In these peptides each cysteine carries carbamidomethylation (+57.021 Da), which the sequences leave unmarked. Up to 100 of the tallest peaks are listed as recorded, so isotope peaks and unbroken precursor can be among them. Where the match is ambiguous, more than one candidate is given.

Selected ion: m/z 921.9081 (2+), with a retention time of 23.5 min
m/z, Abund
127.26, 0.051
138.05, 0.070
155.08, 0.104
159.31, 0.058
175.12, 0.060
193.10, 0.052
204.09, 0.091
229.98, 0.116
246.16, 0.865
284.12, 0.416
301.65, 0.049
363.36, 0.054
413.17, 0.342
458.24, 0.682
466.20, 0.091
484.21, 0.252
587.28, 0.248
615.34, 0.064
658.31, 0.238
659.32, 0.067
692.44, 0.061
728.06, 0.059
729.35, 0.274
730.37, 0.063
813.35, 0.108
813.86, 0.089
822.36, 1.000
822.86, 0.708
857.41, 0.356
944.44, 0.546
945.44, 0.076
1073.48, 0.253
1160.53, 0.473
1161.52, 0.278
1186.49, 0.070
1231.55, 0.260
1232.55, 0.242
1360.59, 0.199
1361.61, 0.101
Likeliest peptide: AGAPGEEASESGAAAEPDAR (99%)
Mods: none; Theoretical neutral mass: 1841.8028 Da; Mass error: -0.6 ppm; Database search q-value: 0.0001; Protein: HEAT repeat-containing protein (TGGT1_215040, S7VZF7); Position in protein: 1194-1213; Order not shown by the fragments: A1-A3, P4-E6, G12-A13, P17-D18
Identified fragments: internal PG 155.08; y1 175.12; y2 246.16; internal PGE 284.12; internal PGEE 413.17; y4 458.24; internal PGEEA 484.21; y5 587.28; y6 658.31; y6 iso1 659.32; y7 729.35; y17-H2O++ 813.35; y17++ 822.36; y17++ iso1 822.86; y9 857.41; y10 944.44; y10 iso1 945.44; y11 1073.48; y12 1160.53; y13 1231.55; y13 iso1 1232.55; y14 1360.59

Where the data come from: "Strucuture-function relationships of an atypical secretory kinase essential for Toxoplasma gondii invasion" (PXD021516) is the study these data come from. The sample was prepared from Toxoplasma gondii GT1. Protein cleavage by trypsin. The measurements were made on Q Exactive Plus.